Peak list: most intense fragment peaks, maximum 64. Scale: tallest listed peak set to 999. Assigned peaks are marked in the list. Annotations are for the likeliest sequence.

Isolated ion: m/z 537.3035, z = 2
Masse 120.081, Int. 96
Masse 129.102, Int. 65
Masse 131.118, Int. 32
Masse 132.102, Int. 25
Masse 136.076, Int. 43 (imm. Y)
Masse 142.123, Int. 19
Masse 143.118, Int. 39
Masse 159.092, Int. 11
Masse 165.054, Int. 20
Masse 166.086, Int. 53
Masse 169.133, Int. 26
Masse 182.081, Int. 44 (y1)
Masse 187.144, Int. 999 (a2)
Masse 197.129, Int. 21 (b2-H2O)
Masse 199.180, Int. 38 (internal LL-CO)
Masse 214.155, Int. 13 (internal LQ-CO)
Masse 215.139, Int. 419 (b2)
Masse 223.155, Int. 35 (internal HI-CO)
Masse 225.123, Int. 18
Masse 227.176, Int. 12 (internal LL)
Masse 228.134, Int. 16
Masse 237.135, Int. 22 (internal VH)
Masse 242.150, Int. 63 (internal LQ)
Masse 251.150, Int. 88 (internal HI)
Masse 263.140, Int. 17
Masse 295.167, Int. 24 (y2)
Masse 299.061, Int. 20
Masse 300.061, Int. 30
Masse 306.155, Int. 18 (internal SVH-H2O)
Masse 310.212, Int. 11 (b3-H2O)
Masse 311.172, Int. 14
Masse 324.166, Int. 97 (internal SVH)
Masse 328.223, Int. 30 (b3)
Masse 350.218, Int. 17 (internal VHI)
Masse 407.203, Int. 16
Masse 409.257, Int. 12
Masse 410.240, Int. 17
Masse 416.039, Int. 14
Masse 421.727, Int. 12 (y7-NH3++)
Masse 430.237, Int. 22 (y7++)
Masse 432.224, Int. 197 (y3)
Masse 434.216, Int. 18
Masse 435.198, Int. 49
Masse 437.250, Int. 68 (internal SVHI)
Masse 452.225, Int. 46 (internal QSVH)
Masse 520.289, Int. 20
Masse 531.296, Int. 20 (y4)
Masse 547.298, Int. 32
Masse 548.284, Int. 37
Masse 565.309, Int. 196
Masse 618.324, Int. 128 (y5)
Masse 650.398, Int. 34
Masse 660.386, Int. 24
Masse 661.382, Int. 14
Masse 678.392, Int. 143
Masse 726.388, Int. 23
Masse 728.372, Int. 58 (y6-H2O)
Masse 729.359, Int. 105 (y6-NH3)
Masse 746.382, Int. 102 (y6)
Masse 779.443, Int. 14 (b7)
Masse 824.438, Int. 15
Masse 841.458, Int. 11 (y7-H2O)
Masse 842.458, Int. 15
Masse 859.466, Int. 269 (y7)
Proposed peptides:
- TLLQSVHIY	0.99
Chemical formula: C50H80N12O14
Calculated monoisotopic mass: 1072.5917 Da
Precursor mass error: +0.7 ppm
Intensity explained: 72%
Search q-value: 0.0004
Protein match: Small ribosomal subunit protein uS10m (MRPS10, P82664)
Species: Homo sapiens
Residues the ladder does not order: T1-L2

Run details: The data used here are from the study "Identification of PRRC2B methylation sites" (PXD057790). Species of origin: Homo sapiens. Recorded for this sample: strain: HEK 293T; extract: chymotrypsin digest. The protease here was chymotrypsin. Spectra from Q Exactive, fragmentation method HCD.